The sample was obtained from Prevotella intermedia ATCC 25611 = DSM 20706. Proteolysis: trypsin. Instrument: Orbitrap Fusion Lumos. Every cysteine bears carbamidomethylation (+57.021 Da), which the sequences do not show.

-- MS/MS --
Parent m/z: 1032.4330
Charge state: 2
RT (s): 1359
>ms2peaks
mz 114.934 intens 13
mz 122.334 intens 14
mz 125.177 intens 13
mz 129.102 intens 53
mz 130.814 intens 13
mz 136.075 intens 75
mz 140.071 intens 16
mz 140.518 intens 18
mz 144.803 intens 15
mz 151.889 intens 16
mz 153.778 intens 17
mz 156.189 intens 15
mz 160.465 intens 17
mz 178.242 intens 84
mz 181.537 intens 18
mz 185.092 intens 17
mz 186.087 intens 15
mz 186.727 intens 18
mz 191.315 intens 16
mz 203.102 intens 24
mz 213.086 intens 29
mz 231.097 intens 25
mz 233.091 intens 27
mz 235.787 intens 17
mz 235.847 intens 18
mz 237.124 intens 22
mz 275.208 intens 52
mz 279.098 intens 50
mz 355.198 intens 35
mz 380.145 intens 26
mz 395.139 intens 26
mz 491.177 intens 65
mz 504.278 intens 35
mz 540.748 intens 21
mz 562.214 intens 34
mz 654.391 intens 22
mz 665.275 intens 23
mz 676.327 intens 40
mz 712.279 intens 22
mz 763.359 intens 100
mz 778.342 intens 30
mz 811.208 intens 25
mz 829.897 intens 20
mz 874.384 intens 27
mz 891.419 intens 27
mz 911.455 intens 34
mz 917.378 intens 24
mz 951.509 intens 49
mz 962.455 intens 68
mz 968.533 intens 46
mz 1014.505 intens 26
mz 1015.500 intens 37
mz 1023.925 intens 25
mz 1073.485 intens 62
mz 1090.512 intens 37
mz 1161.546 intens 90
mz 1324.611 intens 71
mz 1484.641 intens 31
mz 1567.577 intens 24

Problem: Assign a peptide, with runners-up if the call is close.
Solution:
  ETYDACYAQAQSGDNDKK - 0.99

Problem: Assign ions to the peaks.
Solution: {"y(7)": 763.359, "y(11)": 1161.546, "immonium Y": 136.075, "y(12)": 1324.611, "y(9)": 962.455, "b(4)-H2O": 491.177, "y(10)-NH3": 1073.485, "y(1)-H2O": 129.102, "y(2)": 275.208, "internal-YD": 279.098, "y(6)": 676.327, "y(10)": 1090.512, "y(4)": 504.278, "b(5)-H2O": 562.214, "y(13)": 1484.641, "y(14)^2": 778.342, "b(2)-H2O": 213.086, "y(8)": 891.419, "y(8)-NH3": 874.384, "internal-ACY": 395.139, "internal-TYD": 380.145, "b(2)": 231.097, "p-NH3^2": 1023.925, "a(2)": 203.102}